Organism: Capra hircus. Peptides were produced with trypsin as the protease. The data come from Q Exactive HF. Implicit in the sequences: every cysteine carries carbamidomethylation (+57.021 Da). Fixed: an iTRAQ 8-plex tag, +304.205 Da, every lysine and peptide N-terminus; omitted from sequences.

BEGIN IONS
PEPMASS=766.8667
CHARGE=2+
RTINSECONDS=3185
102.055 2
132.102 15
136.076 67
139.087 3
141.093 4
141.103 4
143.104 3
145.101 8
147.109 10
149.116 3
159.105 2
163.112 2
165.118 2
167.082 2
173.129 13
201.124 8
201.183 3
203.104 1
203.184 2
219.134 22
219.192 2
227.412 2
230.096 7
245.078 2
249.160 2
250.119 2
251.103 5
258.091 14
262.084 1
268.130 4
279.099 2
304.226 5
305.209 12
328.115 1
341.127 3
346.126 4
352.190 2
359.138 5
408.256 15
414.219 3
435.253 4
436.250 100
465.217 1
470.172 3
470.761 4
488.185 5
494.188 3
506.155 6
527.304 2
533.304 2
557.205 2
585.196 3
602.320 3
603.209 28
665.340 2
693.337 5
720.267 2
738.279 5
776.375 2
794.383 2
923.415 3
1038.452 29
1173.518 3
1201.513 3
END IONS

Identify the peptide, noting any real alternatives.
MPCTEDYLSL, 99%

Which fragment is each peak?
102.06 -> immonium E; 132.10 -> y1; 136.08 -> immonium Y; 201.12 -> y2-H2O; 219.13 -> y2; 230.10 -> internal PC-CO; 245.08 -> internal ED; 251.10 -> internal DY-CO; 258.09 -> internal PC; 262.08 -> internal CT; 279.10 -> internal DY; 328.12 -> internal TED-H2O; 341.13 -> internal PCT-H2O; 346.13 -> internal TED; 359.14 -> internal PCT; 408.26 -> a1; 436.25 -> b1; 506.16 -> internal CTED; 533.30 -> b2; 603.21 -> internal PCTED; 665.34 -> a3; 693.34 -> b3; 776.38 -> b4-H2O; 794.38 -> b4; 923.42 -> b5; 1038.45 -> b6; 1173.52 -> a7; 1201.51 -> b7